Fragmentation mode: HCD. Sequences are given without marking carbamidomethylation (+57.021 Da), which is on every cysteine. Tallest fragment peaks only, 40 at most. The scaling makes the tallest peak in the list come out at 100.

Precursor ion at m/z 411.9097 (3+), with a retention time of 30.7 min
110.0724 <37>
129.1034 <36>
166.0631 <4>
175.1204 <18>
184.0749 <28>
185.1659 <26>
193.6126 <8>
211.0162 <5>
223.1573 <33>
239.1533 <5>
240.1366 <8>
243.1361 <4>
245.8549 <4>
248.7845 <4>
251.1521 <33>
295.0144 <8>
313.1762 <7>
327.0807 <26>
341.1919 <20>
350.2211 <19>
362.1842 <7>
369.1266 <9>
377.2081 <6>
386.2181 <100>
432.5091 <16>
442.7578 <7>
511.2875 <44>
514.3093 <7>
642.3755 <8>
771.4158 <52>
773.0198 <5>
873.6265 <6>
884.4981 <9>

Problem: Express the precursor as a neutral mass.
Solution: The neutral mass is 1232.707 Da, from (m/z − 1.00728) × 3.

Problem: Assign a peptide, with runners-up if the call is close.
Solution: VLHIEQKPNR
ID confidence: 99%

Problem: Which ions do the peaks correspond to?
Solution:
175.1204: y1
386.2181: y3
193.6126: y3²⁺
514.3093: y4
642.3755: y5
771.4158: y6
884.4981: y7
442.7578: y7²⁺
511.2875: y8²⁺
341.1919: y8³⁺
350.2211: b3
313.1762: y5-NH3²⁺
377.2081: y6-H2O²⁺
185.1659: a2
223.1573: int. LH-CO
243.1361: int. IE
251.1521: int. LH
110.0724: imm H